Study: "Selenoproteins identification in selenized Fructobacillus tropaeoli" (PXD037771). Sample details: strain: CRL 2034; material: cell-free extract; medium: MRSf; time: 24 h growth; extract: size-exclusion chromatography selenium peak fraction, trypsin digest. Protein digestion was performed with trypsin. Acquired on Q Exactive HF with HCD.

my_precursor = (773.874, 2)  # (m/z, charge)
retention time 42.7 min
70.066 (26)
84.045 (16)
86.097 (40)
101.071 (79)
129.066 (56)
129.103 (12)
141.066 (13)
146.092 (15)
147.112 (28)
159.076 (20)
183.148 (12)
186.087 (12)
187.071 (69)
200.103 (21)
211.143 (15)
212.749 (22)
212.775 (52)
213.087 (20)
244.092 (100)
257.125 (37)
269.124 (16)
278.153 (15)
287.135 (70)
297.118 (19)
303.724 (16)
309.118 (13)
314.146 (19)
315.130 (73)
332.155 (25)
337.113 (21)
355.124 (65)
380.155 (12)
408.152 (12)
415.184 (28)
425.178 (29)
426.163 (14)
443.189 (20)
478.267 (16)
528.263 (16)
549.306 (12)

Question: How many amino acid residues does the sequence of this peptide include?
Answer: 15 residues long.

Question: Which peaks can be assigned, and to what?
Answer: b3 (244.092), imm(Q) (101.071), b4 (315.130), a4 (287.135), b2 (187.071), internal GA (129.066), imm(L/I) (86.097), internal GAQ (257.125), b5-H2O (425.178), y1 (147.112), imm(P) (70.066), internal AQ (200.103), b5 (443.189), a2 (159.076), b4-H2O (297.118), y4 (478.267), imm(E-H2O) (84.045), y2 (278.153), internal PI (211.143), b5-NH3 (426.163), y1-H2O (129.103), y5 (549.306), internal PI-CO (183.148)

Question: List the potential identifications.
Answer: GEGAQPITDEASLMK
Probability: 0.99
Other possibilities: -

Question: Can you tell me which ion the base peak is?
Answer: m/z 244.092: b3, the first 3 residues (GEG), charge 1+.